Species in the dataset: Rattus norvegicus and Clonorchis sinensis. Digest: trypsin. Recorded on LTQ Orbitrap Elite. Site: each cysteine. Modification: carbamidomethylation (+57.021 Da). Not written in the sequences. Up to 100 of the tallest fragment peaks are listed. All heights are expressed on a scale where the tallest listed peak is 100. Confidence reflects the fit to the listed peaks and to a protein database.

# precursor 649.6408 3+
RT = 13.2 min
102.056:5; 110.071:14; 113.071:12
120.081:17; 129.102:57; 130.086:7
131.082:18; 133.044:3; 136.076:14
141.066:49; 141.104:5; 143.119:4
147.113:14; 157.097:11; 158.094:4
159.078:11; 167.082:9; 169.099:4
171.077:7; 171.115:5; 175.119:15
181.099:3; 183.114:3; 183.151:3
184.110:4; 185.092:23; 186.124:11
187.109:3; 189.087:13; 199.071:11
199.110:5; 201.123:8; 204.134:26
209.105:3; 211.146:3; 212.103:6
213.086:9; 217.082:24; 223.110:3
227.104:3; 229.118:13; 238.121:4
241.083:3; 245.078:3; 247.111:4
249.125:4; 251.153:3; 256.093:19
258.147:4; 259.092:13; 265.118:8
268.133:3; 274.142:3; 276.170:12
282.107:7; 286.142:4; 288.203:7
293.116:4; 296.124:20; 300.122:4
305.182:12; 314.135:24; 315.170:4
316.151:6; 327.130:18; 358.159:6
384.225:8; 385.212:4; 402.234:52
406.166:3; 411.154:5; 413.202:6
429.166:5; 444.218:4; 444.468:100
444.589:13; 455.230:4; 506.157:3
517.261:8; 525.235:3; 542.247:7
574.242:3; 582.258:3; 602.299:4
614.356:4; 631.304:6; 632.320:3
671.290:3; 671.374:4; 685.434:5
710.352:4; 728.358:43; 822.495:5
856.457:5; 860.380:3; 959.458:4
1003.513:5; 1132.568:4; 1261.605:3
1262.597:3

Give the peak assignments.
y1 +K (147.113), y2 +G (204.134), y3 +T (305.182), y4 +P (402.234), y5 +D (517.261), y6 +N (631.304), y7 +P (728.358), y8 +K (856.457), y9 +F (1003.513), y10 +E (1132.568), y11 +E (1261.605), b2 +GT (159.078), y1-H2O (129.102), y1-NH3 (130.086), y2-H2O (186.124), y2-NH3 (187.109), y4-H2O (384.225), y4-NH3 (385.212), y7-H2O (710.352), b2-H2O (141.066), b3-H2O (256.093), a2 (131.082), internal DPS-H2O (282.107), internal TDP-H2O (296.124), internal DPS (300.122), internal TDP (314.135), internal SEV (316.151), internal PND (327.130), internal EVE (358.159), internal PSEV (413.202), internal PSEVE (542.247), internal PSEVEE (671.290), imm(E) (102.056), imm(F) (120.081)

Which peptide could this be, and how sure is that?
GTDPSEVEEFKPNDPTGK - 99%

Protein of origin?
Glutathione S-transferase omega-1 (CLF_105893, H2KTR3, Clonorchis sinensis), residues 220 to 237 (shared; other genes: 1).

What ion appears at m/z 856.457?
The peak at m/z 856.457 is the ion y8, which here means the last 8 residues (KPNDPTGK), charge 1+.